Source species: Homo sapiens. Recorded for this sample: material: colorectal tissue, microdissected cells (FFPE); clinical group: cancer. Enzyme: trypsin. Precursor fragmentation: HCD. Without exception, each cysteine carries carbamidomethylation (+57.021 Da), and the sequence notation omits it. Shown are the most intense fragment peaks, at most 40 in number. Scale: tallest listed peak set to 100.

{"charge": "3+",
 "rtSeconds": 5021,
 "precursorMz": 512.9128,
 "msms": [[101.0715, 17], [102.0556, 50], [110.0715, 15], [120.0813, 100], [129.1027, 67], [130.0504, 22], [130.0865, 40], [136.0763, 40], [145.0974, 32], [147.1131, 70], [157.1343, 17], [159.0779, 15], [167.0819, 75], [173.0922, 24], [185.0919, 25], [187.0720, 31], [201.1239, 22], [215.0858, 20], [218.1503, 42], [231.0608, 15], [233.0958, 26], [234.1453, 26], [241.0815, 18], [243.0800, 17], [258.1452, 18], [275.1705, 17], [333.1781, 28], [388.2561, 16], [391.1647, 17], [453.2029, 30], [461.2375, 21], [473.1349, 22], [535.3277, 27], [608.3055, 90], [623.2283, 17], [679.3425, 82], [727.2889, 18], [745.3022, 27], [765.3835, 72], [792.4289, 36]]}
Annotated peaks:
ion	m/z
y1 +K	147.1131
y2 +A	218.1503
y3 +D	333.1781
y4 +Q	461.2375
y5 +F	608.3055
y6 +A	679.3425
y7 +L	792.4289
b2 +TA	173.0922
b7	745.3022
y1-H2O	129.1027
y1-NH3	130.0865
y2-NH3	201.1239
b7-H2O	727.2889
a2	145.0974
int(GE-CO)	159.0779
int(GE)	187.0720
int(FQD)	391.1647
imm(Q)	101.0715
imm(E)	102.0556
imm(F)	120.0813
Best candidate: TAEEQGELAFQDAK
Confidence: very high, 99%
Molecular formula: C65H101N17O26
Error: +4.0 ppm
Matched intensity: 61%
Precursor neutral mass: 1535.717 Da
Order not fixed by the main ion series: T1-A2, E3-E7